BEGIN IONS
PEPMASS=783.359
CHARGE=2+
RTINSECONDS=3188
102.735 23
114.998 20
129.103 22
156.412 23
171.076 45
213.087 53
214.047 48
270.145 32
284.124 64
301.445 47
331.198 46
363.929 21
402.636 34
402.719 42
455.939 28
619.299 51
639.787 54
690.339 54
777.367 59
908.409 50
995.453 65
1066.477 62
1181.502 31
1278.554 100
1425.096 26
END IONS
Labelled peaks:
331.198 → y3+
619.299 → y7+
690.339 → y8+
777.367 → y9+
908.409 → y10+
995.453 → y11+
1066.477 → y12+
1181.502 → y13+
1278.554 → y14+
639.787 → y14++
129.103 → y1-H2O+
171.076 → b2-H2O+
270.145 → b3-H2O+
213.087 → internal-PD
284.124 → internal-PDA
Sequence: TSVPDASMSAGSGSPSK
Confidence: near certain
Modifications: none
Chemical formula: C62H104N18O27S
Theoretical neutral mass: 1564.7039 Da
Intensity explained: 72%
Bonds covered: 9 of 16
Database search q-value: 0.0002
Neutral mass: 1564.703 Da

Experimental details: Taxonomy: Sus scrofa domesticus. The enzyme used for digestion was trypsin. Instrument: Q Exactive HF; fragmentation: HCD.